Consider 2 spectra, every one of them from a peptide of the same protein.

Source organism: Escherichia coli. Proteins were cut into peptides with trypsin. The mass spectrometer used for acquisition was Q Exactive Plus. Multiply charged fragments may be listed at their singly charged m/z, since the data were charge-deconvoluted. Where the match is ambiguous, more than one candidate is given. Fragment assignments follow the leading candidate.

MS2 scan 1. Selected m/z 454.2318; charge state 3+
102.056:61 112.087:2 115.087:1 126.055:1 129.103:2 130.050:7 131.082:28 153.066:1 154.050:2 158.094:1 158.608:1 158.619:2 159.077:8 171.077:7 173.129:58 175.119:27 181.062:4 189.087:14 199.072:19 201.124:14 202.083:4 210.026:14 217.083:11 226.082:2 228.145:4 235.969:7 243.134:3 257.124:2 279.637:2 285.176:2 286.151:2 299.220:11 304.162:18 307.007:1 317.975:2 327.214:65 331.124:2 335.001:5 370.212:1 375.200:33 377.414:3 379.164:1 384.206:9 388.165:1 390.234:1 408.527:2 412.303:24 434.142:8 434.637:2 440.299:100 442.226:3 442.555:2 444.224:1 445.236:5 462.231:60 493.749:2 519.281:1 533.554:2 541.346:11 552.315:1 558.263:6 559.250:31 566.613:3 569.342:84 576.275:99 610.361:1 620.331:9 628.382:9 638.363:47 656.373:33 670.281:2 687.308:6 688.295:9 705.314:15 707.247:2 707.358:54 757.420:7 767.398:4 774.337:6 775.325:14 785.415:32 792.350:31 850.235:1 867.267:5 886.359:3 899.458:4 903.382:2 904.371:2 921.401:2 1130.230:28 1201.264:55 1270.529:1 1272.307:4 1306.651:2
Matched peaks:
175.119  y1
304.162  y2
375.200  y3
462.231  y4
576.275  y5
705.314  y6
792.350  y7
921.401  y8
228.145  b2
327.214  b3
440.299  b4
569.342  b5
285.176  b5(2+)
656.373  b6
785.415  b7
899.458  b8
493.749  b9(2+)
158.094  y1-NH3
286.151  y2-H2O
444.224  y4-H2O
558.263  y5-H2O
559.250  y5-NH3
279.637  y5-H2O(2+)
687.308  y6-H2O
688.295  y6-NH3
774.337  y7-H2O
775.325  y7-NH3
388.165  y7-NH3(2+)
903.382  y8-H2O
904.371  y8-NH3
552.315  b5-NH3
638.363  b6-H2O
767.398  b7-H2O
384.206  b7-H2O(2+)
299.220  a3
412.303  a4
541.346  a5
628.382  a6
757.420  a7
131.082  internal SA-CO
159.077  internal SA
189.087  internal ES-CO
199.072  internal ES-H2O
202.083  internal NS
217.083  internal ES
243.134  internal IE
331.124  internal SEN
102.056  imm E
112.087  imm R-NH3
Suggested sequence: RAVIESENSAER
Confidence: near certain, 99%

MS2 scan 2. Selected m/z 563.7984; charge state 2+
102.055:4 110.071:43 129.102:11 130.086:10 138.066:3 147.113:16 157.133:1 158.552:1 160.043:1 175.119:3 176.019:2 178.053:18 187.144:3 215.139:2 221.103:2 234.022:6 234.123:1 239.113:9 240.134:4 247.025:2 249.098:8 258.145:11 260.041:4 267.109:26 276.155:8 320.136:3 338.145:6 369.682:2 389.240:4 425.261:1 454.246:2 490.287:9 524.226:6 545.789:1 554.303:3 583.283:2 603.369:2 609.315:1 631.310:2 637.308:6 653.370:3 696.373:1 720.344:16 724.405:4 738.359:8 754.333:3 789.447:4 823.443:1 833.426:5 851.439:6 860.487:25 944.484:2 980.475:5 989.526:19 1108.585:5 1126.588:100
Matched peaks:
147.113  y1
276.155  y2
389.240  y3
490.287  y4
603.369  y5
789.447  y6
860.487  y7
989.526  y8
267.109  b2
338.145  b3
524.226  b4
637.308  b5
738.359  b6
369.682  b6(2+)
851.439  b7
980.475  b8
129.102  y1-H2O
130.086  y1-NH3
258.145  y2-H2O
249.098  b2-H2O
320.136  b3-H2O
720.344  b6-H2O
833.426  b7-H2O
239.113  a2
609.315  a5
823.443  a7
1126.588  prec
187.144  internal IT-CO
215.139  internal IT
102.055  imm E
110.071  imm H
Suggested sequence: HEAWITLEK
Confidence: near certain, 99%

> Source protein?
Small ribosomal subunit protein bS1 (rpsA, P0AG69).

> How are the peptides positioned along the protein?
HEAWITLEK (92-100), RAVIESENSAER (171-182).

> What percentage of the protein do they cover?
4% coverage, from 21 of 557 residues.